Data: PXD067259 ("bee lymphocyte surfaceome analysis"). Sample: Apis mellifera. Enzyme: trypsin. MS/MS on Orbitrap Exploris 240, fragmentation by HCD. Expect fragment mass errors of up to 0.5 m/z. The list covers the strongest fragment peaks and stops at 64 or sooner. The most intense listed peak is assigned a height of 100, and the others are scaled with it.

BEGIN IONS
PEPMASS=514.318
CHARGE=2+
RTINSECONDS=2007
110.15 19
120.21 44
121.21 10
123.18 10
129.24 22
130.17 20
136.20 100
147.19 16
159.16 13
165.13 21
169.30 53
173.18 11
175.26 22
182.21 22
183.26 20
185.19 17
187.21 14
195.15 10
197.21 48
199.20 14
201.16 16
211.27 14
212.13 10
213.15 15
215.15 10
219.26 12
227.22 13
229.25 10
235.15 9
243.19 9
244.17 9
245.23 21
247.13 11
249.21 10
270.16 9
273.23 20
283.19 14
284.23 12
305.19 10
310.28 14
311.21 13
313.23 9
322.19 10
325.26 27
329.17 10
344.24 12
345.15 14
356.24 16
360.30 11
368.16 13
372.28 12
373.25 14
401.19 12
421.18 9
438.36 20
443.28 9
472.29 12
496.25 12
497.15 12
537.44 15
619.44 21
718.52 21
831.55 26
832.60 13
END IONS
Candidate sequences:
* PVIVFVPTR (0.99)
Elemental formula: C50H82N12O11 | Theoretical neutral mass: 1026.6226 Da | Intensity explained: 28% | Bonds covered: 6 of 8 | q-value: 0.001 | Protein match: U5 small nuclear ribonucleoprotein 200 kDa helicase (LOC551530, A0A7M7MXH7) | Protein positions: 1552-1560 | Organism: Apis mellifera
Fragment matches: 175.26 y1 | 373.25 y3 | 472.29 y4 | 619.44 y5 | 718.52 y6 | 831.55 y7 | 197.21 b2 | 310.28 b3 | 356.24 y3-NH3 | 169.30 a2 | 120.21 immonium F | 832.60 y7 isotope